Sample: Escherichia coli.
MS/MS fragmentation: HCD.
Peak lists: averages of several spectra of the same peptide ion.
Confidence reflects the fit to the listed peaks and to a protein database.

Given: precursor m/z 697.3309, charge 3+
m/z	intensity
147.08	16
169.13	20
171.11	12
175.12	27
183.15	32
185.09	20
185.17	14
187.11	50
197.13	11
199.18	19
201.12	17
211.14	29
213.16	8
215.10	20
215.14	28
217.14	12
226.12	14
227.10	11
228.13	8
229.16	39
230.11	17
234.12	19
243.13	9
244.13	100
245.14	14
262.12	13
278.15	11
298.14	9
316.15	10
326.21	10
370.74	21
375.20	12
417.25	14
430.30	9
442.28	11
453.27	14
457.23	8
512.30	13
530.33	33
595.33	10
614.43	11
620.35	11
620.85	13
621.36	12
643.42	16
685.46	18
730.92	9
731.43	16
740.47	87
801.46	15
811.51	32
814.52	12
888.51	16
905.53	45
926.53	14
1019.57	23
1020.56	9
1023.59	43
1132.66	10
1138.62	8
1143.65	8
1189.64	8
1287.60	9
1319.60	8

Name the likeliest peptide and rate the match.
DVTTGDTLC(mmts)DPDAPIILER
Reliability: near certain

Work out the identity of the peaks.
y1 175.12
a2 187.11
b2 215.10
b3-H2O 298.14
b3 316.15
y6++ 370.74
y3 417.25
y9++ 512.30
y4 530.33
y5 643.42
y6 740.47
y7 811.51
y8 926.53
y9 1023.59
y10 1138.62
y11 1287.60

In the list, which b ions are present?
b2 and b3.

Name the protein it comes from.
Elongation factor G (fusA, P0A6M8), residues 390 to 408.